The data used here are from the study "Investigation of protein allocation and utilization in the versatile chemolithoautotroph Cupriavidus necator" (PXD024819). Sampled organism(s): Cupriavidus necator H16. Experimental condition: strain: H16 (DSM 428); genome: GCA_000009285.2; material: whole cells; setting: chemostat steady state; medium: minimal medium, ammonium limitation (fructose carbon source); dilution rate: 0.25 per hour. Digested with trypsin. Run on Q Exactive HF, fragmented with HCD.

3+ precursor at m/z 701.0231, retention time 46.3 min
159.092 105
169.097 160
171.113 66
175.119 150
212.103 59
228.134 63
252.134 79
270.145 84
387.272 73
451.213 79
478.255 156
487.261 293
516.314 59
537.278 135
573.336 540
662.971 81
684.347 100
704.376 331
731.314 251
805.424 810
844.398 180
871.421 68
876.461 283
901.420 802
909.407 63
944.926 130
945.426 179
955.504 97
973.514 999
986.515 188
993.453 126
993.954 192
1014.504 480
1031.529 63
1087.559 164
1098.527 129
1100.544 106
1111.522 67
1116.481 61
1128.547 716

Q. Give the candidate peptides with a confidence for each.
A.
1) AIRDC(cam)DLGLNPATMGEVIR: confident, 99%

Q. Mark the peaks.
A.
* 973.51 = y9
* 805.42 = y7
* 901.42 = b8
* 1128.55 = b10
* 573.34 = y5
* 1014.50 = b9
* 704.38 = y6
* 487.26 = y9 2+
* 876.46 = y8
* 731.31 = b6
* 986.52 = a9
* 844.40 = b7
* 1087.56 = y10
* 169.10 = int(PA)
* 478.26 = y9-H2O 2+
* 175.12 = y1
* 955.50 = y9-H2O
* 270.15 = int(PAT)
* 252.13 = int(PAT-H2O)
* 451.21 = b8 2+
* 387.27 = y3
* 1111.52 = b10-NH3
* 171.11 = int(LG)
* 228.13 = int(LN)
* 212.10 = int(NP)
* 516.31 = y4

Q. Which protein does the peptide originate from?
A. Ribosome-recycling factor (frr, Q0KA19), residues 82 to 100.

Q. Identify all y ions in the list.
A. y1, y3, y4, y5, y6, y7, y8, y9 and y10.